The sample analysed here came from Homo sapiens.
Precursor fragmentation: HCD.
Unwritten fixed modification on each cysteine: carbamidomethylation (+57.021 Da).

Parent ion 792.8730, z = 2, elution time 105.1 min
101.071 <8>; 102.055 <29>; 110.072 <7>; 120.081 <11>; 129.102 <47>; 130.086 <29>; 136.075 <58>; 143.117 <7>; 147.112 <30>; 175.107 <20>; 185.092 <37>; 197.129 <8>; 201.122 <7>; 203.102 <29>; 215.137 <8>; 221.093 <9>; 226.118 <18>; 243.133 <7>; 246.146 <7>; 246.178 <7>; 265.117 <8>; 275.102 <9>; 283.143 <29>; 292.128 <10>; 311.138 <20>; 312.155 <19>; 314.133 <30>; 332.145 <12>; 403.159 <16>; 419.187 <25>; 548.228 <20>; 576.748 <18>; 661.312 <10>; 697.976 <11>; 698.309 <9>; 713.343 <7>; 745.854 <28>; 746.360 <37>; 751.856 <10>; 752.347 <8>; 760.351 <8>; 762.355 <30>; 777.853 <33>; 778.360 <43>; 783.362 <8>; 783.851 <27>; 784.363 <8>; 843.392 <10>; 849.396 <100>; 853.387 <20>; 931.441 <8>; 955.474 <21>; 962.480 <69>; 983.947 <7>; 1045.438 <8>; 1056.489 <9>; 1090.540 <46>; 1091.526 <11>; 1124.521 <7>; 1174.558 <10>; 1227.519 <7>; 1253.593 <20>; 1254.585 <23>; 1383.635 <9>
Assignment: TTEYQLSTLEERD
Reliability: 99%
Also possible: none found
Calculated mass: 1583.7315 Da
Precursor mass error: -0.0 ppm
Intensity explained: 47%
Bond coverage: 9 of 12
Protein match: Keratin, type I cytoskeletal 20 (KRT20, P35900)
Organism: Homo sapiens
Residues the ladder does not order: E11-D13
Annotated peaks:
- imm. Q, 101.071
- imm. E, 102.055
- imm. Y, 136.075
- a2, 175.107
- b2-H2O, 185.092
- internal TL-H2O, 197.129
- internal LS, 201.122
- b2, 203.102
- internal TL, 215.137
- internal LE, 243.133
- internal YQ, 292.128
- b3-H2O, 314.133
- b3, 332.145
- y3, 419.187
- y4, 548.228
- y5, 661.312
- y6, 762.355
- precursor-NH3++, 784.363
- y7, 849.396
- y8, 962.480
- y9, 1090.540
- y10, 1253.593